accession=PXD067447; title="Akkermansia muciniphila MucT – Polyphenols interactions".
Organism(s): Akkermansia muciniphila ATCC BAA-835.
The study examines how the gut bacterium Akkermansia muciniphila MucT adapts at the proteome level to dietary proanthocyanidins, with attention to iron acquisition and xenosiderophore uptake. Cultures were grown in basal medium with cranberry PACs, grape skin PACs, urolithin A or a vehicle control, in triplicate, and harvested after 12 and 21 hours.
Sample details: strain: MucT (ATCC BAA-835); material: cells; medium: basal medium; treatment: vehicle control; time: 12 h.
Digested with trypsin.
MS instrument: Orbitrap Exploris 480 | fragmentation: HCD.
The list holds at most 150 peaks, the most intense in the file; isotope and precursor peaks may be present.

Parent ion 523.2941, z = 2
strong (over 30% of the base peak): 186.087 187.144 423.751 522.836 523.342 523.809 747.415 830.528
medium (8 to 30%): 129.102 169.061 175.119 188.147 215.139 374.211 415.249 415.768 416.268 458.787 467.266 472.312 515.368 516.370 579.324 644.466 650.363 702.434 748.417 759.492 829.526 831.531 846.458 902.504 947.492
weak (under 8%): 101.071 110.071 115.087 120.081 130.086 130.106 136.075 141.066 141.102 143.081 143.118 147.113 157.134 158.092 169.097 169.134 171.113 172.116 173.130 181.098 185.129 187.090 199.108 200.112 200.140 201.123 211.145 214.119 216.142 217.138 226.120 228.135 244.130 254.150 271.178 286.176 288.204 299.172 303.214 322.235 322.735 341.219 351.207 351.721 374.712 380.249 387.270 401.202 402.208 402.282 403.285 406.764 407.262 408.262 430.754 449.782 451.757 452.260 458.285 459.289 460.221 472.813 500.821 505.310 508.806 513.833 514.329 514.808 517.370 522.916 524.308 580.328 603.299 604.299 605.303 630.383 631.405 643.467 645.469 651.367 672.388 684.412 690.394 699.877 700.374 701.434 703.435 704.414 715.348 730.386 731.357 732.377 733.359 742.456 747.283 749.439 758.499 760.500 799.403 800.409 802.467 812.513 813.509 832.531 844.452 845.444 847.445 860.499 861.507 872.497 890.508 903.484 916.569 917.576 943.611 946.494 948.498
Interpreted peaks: y1 175.119; y2 288.204; y4 579.324; y5 650.363; y6 747.415; y6(2+) 374.211; y7 860.499; y7(2+) 430.754; b2 186.087; b3 299.172; b5 467.266; y6-NH3 730.386; b2-NH3 169.061; a2 158.092; a3 271.178; internal PAYQ 460.221; Q immonium 101.071; Y immonium 136.075; b2 iso1 187.090; y6(2+) iso1 374.712; y4 iso1 580.328; y5 iso1 651.367; y6 iso1 748.417; y7 iso1 861.507
Peptide call: ANLPAYQLR (confidence 0.99)
Modified residues: none | Formula: C47H76N14O13 | Theoretical neutral mass: 1044.5716 Da | Error: +1.9 ppm | Intensity explained: 25% | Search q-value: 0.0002 | Protein match: Integrase family protein (Amuc_1378, B2UKS9) | Residues: 81-89 | Organism: Akkermansia muciniphila | Order not shown by the fragments: A1-N2, Y6-Q7